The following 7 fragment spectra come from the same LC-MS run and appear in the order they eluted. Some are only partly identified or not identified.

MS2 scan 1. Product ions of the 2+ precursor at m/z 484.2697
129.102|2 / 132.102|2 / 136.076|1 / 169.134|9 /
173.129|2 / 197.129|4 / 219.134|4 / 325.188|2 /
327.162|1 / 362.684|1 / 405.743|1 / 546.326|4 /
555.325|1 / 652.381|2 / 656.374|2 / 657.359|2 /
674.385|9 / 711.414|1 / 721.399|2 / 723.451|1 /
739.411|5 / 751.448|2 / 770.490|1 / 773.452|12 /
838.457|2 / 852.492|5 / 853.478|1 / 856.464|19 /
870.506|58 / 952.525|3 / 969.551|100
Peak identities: -
First choice: none found

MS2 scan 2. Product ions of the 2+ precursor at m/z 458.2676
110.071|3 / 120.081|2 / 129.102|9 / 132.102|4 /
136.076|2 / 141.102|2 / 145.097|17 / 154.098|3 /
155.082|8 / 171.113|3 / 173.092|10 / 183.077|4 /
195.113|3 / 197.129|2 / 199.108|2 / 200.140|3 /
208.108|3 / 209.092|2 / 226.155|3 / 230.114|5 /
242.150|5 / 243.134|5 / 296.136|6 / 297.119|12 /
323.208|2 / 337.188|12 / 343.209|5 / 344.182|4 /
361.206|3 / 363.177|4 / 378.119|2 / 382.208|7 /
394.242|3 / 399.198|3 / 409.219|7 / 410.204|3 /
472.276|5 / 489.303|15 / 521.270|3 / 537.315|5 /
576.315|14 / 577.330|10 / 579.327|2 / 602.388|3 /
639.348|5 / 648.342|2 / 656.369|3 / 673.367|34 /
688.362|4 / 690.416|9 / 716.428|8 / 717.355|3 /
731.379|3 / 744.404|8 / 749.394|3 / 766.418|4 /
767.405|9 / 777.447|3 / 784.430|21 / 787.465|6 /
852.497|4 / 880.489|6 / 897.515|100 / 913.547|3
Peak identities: 132.10 -> y1 +L, 361.21 -> y3 +TQ, 489.30 -> y4 +K, 602.39 -> y5 +I, 716.43 -> y6 +N, 787.47 -> y7 +A, 394.24 -> y7^2, 656.37 -> b6, 784.43 -> b7 +Q, 242.15 -> y2-H2O, 243.13 -> y2-NH3, 344.18 -> y3-NH3, 472.28 -> y4-NH3, 183.08 -> b2-NH3, 296.14 -> b3-H2O, 297.12 -> b3-NH3, 409.22 -> b4-H2O, 410.20 -> b4-NH3, 537.32 -> b5-H2O, 639.35 -> b6-NH3, 766.42 -> b7-H2O, 767.41 -> b7-NH3
First choice: QANIKTQL
Posterior probability: 99%
Other possibilities: none in contention

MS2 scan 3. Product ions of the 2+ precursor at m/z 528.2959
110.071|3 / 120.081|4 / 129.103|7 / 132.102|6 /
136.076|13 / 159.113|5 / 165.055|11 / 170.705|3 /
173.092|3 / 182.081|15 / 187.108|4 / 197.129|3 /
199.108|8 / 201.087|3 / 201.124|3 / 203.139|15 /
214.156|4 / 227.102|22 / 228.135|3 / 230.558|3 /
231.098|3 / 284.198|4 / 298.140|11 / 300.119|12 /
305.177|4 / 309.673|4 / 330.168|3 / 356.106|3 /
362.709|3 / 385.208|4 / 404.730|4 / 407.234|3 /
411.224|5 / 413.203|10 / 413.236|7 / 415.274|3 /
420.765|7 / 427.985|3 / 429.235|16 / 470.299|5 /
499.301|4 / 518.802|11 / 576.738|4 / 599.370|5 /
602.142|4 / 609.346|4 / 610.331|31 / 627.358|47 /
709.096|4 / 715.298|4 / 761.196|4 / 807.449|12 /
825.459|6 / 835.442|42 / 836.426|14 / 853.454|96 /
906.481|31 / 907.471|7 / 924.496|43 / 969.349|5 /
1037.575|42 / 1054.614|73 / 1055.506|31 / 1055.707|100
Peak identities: 132.10 -> y1 +L, 203.14 -> y2 +A, 429.24 -> y4 +PE, 499.30 -> b4, 627.36 -> b5 +Q, 362.71 -> b6^2 +P, 853.45 -> b7 +E, 924.50 -> b8 +A, 411.22 -> y4-H2O, 609.35 -> b5-H2O, 610.33 -> b5-NH3, 305.18 -> b5-H2O^2, 835.44 -> b7-H2O, 836.43 -> b7-NH3, 906.48 -> b8-H2O, 907.47 -> b8-NH3, 214.16 -> a2, 825.46 -> a7, 173.09 -> int(EA-CO), 199.11 -> int(PE-CO), 201.09 -> int(EA), 227.10 -> int(PE), 298.14 -> int(PEA)
First choice: QLRTQPEAL
Posterior probability: 95%
Other possibilities: none in contention

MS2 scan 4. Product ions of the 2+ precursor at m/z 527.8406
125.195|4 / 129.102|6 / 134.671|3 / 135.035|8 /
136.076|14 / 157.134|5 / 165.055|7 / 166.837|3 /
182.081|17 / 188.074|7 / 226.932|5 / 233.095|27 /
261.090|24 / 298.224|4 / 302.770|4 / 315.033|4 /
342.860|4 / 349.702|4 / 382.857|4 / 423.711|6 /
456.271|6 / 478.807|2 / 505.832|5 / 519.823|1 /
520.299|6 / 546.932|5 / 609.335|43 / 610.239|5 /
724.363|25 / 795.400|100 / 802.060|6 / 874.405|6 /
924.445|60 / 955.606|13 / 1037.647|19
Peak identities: -
First choice: not identified
A peptide near this m/z would explain some peaks: MEADARSIY (2+, m/z 528.25): 182.08 -> y1, 261.09 -> b2, 609.34 -> y5, 724.36 -> y6, 795.40 -> y7, 874.41 -> b8, 924.45 -> y8

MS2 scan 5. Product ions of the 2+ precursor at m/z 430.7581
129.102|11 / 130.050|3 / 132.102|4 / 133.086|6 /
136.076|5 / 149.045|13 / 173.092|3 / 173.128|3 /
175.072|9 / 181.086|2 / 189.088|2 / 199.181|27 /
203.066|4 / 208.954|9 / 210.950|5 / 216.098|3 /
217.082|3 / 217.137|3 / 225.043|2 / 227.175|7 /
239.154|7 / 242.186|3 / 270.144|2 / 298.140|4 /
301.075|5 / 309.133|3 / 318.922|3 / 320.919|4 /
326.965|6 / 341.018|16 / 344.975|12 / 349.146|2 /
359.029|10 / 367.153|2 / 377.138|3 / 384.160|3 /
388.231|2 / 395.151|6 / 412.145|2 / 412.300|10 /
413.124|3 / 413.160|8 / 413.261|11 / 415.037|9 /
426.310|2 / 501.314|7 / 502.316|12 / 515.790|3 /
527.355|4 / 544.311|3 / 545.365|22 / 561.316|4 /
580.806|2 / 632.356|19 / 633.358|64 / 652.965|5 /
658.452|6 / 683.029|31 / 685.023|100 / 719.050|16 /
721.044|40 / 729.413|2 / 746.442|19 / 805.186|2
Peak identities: -
First choice: no reliable match

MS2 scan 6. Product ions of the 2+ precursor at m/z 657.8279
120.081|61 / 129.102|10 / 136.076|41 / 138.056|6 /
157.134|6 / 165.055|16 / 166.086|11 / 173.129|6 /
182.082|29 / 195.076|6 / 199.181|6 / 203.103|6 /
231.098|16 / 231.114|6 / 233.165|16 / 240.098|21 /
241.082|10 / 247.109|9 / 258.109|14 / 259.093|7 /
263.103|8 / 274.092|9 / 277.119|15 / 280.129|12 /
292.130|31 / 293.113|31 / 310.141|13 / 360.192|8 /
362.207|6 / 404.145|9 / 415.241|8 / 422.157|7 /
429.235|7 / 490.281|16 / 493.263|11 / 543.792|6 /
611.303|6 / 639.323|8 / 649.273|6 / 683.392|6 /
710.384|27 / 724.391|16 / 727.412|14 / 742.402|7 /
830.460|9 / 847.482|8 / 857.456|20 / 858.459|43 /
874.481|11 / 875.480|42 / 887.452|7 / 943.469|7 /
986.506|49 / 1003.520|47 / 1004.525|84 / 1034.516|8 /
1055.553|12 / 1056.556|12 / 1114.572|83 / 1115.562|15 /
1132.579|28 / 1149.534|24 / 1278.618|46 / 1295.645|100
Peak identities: -
First choice: unidentified

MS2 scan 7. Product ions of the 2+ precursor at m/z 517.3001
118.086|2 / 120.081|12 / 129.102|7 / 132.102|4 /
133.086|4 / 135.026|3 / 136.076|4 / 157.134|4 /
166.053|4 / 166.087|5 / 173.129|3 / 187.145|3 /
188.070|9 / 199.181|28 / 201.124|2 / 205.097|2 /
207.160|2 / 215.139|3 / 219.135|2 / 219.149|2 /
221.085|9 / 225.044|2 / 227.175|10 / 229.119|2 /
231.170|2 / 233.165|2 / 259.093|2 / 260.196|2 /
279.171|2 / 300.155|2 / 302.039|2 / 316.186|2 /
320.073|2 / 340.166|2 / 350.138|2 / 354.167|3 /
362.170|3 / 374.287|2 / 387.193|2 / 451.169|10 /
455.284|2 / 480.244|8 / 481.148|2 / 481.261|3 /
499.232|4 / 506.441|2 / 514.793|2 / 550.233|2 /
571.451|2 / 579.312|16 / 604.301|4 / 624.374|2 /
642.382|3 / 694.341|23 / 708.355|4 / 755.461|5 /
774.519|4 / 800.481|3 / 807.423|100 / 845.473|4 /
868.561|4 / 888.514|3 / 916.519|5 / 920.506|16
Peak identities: 166.09 -> y1 +F, 279.17 -> y2 +I, 480.24 -> y4 +SN, 579.31 -> y5 +V, 708.36 -> y6 +E, 807.42 -> y7 +V, 920.51 -> y8 +L, 227.18 -> b2 +LL, 455.28 -> b4 +VE, 199.18 -> a2, 201.12 -> int(VE-CO), 229.12 -> int(VE), 120.08 -> imm F
First choice: LLVEVSNIF
Posterior probability: 95%
Other possibilities: none in contention

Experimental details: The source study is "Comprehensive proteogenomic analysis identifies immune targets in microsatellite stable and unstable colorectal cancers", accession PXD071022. Sampled organism(s): Homo sapiens. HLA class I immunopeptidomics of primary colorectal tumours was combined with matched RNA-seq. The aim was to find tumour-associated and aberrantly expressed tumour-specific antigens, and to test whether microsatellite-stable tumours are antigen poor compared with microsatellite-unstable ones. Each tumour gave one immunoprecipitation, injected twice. The sample: material: primary tumor tissue (colon); clinical group: colorectal signet ring cell carcinoma; extract: HLA class I peptides (W6/32 immunoprecipitation). Take into account that no protease digestion was applied to these peptides. Mass spectrometer used: Orbitrap Ascend.